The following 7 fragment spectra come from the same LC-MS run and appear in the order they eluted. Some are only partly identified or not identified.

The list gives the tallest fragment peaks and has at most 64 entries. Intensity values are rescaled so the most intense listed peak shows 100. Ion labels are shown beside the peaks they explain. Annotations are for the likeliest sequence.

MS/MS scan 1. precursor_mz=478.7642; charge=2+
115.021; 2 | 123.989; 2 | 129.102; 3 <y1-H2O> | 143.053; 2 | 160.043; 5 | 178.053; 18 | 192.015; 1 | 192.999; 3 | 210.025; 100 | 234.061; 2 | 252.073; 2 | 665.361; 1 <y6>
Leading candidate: KYTFAQAK (tentative, 60%)

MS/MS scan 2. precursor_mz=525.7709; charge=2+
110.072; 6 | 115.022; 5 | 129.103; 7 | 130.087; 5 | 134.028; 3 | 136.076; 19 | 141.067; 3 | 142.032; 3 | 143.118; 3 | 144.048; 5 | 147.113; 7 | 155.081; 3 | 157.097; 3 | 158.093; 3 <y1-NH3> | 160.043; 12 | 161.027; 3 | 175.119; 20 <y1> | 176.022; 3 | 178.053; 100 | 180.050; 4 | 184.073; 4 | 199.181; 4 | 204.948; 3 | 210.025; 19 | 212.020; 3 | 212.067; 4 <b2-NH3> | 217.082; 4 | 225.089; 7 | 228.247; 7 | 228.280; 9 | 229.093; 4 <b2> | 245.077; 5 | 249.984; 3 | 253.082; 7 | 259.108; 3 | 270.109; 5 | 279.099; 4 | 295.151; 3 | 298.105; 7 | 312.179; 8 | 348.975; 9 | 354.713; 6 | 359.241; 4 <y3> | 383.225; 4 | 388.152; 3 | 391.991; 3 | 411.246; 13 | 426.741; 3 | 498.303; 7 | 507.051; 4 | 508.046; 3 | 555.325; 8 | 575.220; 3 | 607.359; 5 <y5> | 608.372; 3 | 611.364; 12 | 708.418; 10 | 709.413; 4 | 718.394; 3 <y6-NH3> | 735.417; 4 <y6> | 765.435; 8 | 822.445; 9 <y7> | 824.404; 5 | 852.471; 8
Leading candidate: NNSQTFLAR (fairly confident, 90%)

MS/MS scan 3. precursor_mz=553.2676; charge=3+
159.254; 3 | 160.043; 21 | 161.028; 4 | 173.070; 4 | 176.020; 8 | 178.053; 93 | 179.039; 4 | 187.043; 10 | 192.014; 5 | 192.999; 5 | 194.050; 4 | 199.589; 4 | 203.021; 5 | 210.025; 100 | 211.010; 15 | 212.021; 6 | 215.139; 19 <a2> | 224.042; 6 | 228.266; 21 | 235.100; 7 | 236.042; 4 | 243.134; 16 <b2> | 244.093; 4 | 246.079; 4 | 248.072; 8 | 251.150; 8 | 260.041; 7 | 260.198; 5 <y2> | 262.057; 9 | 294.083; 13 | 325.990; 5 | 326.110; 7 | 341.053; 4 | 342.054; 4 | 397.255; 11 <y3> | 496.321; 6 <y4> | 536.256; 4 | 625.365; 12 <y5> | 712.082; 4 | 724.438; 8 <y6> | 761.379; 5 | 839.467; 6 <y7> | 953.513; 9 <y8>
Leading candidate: IESC[Carbamidomethyl]SQNDVEVHLK (confident, 99%)

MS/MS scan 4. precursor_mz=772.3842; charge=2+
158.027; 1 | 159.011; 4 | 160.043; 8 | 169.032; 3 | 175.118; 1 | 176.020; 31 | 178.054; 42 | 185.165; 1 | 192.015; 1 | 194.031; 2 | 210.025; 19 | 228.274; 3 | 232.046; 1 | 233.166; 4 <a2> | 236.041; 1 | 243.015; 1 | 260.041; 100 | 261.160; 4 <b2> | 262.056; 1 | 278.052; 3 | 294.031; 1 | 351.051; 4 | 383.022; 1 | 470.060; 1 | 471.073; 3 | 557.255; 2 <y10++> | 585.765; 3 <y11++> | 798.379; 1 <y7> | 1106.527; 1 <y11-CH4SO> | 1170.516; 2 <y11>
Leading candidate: IFLGPAM[Oxidation]GDVHNEK (fairly confident, 90%)

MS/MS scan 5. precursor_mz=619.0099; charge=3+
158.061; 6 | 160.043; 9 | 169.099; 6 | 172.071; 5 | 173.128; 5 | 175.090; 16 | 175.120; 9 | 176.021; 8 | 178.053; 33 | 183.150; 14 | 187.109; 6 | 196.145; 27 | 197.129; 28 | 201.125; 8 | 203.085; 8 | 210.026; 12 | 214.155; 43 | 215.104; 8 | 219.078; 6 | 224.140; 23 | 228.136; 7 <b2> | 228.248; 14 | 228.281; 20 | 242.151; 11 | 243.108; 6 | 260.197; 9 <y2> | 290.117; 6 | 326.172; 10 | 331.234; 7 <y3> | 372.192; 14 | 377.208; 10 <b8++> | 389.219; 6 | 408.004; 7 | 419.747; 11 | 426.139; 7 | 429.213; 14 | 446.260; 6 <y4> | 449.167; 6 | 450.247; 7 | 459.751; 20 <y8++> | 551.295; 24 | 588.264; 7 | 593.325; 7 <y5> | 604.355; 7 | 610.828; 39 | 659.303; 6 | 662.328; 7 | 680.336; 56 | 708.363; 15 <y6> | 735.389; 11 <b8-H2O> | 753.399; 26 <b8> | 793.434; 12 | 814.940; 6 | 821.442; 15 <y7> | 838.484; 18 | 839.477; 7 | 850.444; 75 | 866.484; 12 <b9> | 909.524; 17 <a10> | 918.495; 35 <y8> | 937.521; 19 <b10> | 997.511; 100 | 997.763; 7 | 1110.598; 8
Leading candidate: VQGRPGASLAPLDFDALK (confident, 99%)

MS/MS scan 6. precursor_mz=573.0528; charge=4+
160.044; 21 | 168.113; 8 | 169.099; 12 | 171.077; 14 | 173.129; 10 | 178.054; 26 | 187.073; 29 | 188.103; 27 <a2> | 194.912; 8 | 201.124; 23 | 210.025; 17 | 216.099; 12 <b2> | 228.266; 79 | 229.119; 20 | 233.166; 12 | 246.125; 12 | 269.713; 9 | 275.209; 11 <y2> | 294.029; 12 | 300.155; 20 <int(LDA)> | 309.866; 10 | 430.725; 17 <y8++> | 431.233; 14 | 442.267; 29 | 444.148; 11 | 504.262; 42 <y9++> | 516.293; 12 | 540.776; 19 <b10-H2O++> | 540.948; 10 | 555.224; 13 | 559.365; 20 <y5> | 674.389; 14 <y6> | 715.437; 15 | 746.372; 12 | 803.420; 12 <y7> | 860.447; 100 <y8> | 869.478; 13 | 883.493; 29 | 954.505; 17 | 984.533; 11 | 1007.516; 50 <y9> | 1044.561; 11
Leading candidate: NTSFHGILLDALFGEDNAVKK (fairly confident, 90%)

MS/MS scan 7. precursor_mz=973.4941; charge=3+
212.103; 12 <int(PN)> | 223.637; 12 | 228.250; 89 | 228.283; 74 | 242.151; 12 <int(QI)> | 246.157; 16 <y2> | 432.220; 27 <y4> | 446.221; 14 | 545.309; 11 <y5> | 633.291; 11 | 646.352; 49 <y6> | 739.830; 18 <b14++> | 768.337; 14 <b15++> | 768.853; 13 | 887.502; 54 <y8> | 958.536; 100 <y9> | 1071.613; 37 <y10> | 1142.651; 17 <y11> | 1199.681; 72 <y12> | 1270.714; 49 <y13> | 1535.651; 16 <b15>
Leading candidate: SDPNVTEHLDNANAGIAGALAQITLGEAR (fairly confident, 90%)

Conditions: The sample was prepared from Temnothorax nylanderi. For digestion, trypsin was used. Mass spectrometer Q Exactive HF, fragmentation HCD.